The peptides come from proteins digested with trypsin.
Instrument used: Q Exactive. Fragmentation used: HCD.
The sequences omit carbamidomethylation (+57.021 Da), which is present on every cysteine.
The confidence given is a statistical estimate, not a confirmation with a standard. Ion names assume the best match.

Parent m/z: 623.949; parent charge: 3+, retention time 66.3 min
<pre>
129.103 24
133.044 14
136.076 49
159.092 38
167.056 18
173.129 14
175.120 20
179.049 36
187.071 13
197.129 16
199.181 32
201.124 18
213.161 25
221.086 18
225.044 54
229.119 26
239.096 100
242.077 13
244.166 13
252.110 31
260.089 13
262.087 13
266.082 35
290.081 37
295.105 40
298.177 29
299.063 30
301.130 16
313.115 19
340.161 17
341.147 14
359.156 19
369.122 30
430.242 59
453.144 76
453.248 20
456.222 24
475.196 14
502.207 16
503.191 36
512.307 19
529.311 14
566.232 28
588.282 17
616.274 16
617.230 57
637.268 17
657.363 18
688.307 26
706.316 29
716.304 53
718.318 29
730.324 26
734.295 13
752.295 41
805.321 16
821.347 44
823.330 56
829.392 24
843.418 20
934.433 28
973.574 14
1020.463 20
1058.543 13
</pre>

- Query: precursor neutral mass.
  By the relation M = (m/z − 1.00728) × 3, M is 1868.825 Da.

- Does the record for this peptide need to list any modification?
  None to report.

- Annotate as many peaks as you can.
  456.222: y4, 706.316: y6 +SY, 821.347: y7 +D, 934.433: y8 +I, 290.081: b2 +CE, 453.144: b3 +Y, 566.232: b4 +L, 637.268: b5 +A, 752.295: b6 +D, 823.330: b7 +A, 688.307: y6-H2O, 734.295: b6-H2O, 805.321: b7-H2O, 133.044: a1, 262.087: a2, 502.207: int(SYHN), 503.191: int(DSYH), 136.076: imm(Y)

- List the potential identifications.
  CEYLADAIIDSYHNVS
P(correct): 0.99
Other candidates: none

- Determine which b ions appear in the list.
  b2, b3, b4, b5, b6 and b7.

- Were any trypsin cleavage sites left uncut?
  No, none.

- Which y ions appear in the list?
  y4, y6, y7 and y8.